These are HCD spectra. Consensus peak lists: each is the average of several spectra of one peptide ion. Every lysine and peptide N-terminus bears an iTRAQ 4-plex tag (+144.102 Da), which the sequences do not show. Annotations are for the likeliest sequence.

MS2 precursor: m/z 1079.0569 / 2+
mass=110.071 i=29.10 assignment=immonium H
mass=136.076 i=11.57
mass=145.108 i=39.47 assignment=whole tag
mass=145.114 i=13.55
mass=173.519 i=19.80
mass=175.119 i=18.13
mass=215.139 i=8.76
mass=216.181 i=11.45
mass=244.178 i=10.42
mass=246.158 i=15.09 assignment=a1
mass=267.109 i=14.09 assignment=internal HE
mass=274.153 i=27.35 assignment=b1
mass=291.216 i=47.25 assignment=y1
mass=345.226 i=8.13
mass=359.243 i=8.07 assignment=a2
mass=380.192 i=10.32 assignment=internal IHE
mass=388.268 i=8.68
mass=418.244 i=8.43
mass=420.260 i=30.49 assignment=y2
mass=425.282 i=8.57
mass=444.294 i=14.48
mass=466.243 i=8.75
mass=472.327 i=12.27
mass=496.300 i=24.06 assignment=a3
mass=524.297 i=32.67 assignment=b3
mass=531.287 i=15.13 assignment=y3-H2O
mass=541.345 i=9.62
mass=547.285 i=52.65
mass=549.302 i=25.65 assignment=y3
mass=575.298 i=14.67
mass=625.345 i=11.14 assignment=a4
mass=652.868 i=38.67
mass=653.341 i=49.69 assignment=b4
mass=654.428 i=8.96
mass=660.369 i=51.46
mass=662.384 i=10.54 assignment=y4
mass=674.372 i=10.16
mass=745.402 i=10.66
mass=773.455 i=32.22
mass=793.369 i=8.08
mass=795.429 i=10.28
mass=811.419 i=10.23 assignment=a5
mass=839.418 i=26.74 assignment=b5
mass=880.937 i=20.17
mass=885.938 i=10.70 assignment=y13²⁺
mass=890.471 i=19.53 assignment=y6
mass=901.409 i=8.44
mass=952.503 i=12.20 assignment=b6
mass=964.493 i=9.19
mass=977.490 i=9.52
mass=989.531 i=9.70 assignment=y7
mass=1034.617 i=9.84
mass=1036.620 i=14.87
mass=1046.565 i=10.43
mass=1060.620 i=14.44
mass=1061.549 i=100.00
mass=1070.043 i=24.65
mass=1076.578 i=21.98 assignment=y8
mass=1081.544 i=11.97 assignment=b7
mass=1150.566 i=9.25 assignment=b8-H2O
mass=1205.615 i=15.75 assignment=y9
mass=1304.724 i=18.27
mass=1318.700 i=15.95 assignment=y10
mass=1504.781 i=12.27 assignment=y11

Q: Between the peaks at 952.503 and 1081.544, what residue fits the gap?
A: The difference is 129.041, which corresponds to glutamate (E), residue mass 129.043.

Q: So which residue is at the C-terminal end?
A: Lysine, written K.

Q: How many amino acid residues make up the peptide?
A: It contains 15 residues.

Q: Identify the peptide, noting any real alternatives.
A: EIHEWLESVNNIEEK, probability 0.99

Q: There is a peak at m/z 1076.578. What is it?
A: At m/z 1076.578 the ion is y8, which denotes the last 8 residues (SVNNIEEK), charge 1+.

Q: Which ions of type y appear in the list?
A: y1, y2, y3, y4, y6, y7, y8, y9, y10, y11 and y13.

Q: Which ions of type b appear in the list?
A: b1, b3, b4, b5, b6 and b7.